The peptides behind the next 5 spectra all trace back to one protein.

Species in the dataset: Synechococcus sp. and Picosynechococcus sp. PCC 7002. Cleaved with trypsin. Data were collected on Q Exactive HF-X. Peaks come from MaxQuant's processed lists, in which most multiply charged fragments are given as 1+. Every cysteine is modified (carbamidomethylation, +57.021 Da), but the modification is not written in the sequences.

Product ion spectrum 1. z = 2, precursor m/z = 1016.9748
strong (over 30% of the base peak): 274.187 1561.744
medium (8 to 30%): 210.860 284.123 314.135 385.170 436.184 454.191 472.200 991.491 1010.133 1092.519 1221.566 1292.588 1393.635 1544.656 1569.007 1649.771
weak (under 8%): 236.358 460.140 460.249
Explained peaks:
m/z 274.187: y2 +VR
m/z 460.249: y4 +AD
m/z 991.491: y10
m/z 1092.519: y11 +T
m/z 1221.566: y12 +E
m/z 1292.588: y13 +A
m/z 1393.635: y14 +T
m/z 1561.744: y16 +PA
m/z 314.135: b3 +TPD
m/z 385.170: b4 +A
m/z 472.200: b5 +S
m/z 454.191: b5-H2O
m/z 284.123: internal-PDA
Proposed peptide: TPDASPATAETSSGATQADVR, 0.99

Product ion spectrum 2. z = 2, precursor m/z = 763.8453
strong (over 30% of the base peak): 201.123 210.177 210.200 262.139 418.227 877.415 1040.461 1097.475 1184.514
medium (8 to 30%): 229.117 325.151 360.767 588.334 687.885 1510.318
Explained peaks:
m/z 262.139: y2 +DK
m/z 418.227: y4 +GV
m/z 588.334: y6 +GI
m/z 877.415: y8 +EC
m/z 1040.461: y9 +Y
m/z 1097.475: y10 +G
m/z 1184.514: y11 +S
m/z 229.117: b2 +EV
m/z 325.151: b3-H2O
m/z 201.123: a2
Proposed peptide: EVNSGYECGIGVDK, 0.99

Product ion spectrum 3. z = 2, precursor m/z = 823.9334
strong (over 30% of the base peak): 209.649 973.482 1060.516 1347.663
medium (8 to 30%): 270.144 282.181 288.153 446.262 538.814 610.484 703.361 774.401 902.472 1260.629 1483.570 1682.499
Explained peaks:
m/z 446.262: y4
m/z 703.361: y6 +QE
m/z 774.401: y7 +A
m/z 902.472: y8 +Q
m/z 973.482: y9 +A
m/z 1060.516: y10 +S
m/z 1260.629: y12 +SL
m/z 1347.663: y13 +S
m/z 282.181: b3-H2O
m/z 270.144: internal-SLS-H2O
m/z 288.153: internal-SLS
Proposed peptide: VSLSSLSAQAQEGELK, 0.99

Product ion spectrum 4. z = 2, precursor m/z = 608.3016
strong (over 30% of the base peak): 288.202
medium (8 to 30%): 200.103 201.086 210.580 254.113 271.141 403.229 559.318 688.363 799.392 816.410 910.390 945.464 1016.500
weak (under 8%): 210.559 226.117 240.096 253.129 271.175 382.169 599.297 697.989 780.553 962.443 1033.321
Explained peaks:
m/z 288.202: y2 +IR
m/z 403.229: y3 +D
m/z 559.318: y5 +GV
m/z 688.363: y6 +E
m/z 945.464: y8 +EQ
m/z 1016.500: y9 +A
m/z 200.103: b2 +QA
m/z 271.141: b3 +A
m/z 271.175: y2-NH3
m/z 799.392: y7-NH3
m/z 253.129: b3-H2O
m/z 254.113: b3-NH3
m/z 382.169: b4-H2O
m/z 910.390: b9-H2O
m/z 599.297: parent-H2O++
m/z 201.086: internal-AE
Proposed peptide: QAAEQEGVDIR, 0.99

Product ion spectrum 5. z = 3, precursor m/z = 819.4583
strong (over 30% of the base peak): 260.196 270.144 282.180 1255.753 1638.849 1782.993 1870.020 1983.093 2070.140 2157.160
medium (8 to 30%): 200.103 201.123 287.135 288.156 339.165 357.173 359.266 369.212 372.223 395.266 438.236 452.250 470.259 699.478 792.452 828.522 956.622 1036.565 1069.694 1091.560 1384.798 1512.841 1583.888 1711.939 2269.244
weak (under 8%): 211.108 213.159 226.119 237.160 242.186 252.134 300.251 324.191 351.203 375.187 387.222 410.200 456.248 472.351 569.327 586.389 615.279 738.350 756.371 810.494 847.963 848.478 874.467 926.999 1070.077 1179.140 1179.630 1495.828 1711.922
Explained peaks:
m/z 260.196: y2 +LK
m/z 359.266: y3 +V
m/z 472.351: y4 +L
m/z 586.389: y5 +N
m/z 699.478: y6 +L
m/z 828.522: y7 +E
m/z 956.622: y8 +K
m/z 1069.694: y9 +L
m/z 1255.753: y11 +GE
m/z 1384.798: y12 +E
m/z 1512.841: y13 +Q
m/z 1583.888: y14 +A
m/z 792.452: y14++
m/z 1711.939: y15 +Q
m/z 1782.993: y16 +A
m/z 1870.020: y17 +S
m/z 1983.093: y18 +L
m/z 2070.140: y19 +S
m/z 2157.160: y20 +S
m/z 1179.140: y22++ +SL
m/z 387.222: b4
m/z 242.186: y2-H2O
m/z 810.494: y7-H2O
m/z 1495.828: y13-NH3
m/z 847.963: y15-NH3++
m/z 1070.077: y20-H2O++
m/z 282.180: b3-H2O
m/z 369.212: b4-H2O
m/z 456.248: b5-H2O
m/z 569.327: b6-H2O
m/z 926.999: b18-H2O++
m/z 200.103: internal-AQ
m/z 201.123: internal-SL
m/z 213.159: internal-LV
m/z 270.144: internal-SLS-H2O
m/z 287.135: internal-SAQ
m/z 288.156: internal-SLS
m/z 339.165: internal-ELN-H2O
m/z 357.173: internal-ELN
m/z 375.187: internal-SLSS
m/z 470.259: internal-ELNL
Proposed peptide: VSLSSLSAQAQEGELKELNLVLK, 0.99

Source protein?
Translation initiation factor IF-2 (infB, B1XI09, Picosynechococcus sp.).

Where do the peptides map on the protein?
TPDASPATAETSSGATQADVR (174-194), VSLSSLSAQAQEGELK (758-773), VSLSSLSAQAQEGELKELNLVLK (758-780), QAAEQEGVDIR (842-852), EVNSGYECGIGVDK (939-952).

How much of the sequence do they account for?
Coverage = 69/979 residues = 7%.